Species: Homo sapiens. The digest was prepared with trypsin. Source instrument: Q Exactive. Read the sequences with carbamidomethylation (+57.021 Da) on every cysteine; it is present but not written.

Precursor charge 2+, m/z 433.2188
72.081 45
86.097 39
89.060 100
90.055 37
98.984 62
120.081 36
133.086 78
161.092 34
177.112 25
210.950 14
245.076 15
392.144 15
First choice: EDFVLTAA (confidence 0.98)
Elemental formula: C39H60N8O14; Theoretical neutral mass: 864.4229 Da; Precursor mass error: +0.2 ppm; Share of listed intensity explained: 44%; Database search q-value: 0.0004; Protein match: Cathepsin G (CTSG, P08311); Taxon: Homo sapiens; Neutral mass: 864.423 Da; Peptide ends: one end was not made by the enzyme; Residues the ladder does not order: E1-D2, V4-T6
Fragment ions:
90.055 y1
161.092 y2
245.076 b2
392.144 b3
72.081 Imm-V
86.097 Imm-L/I
120.081 Imm-F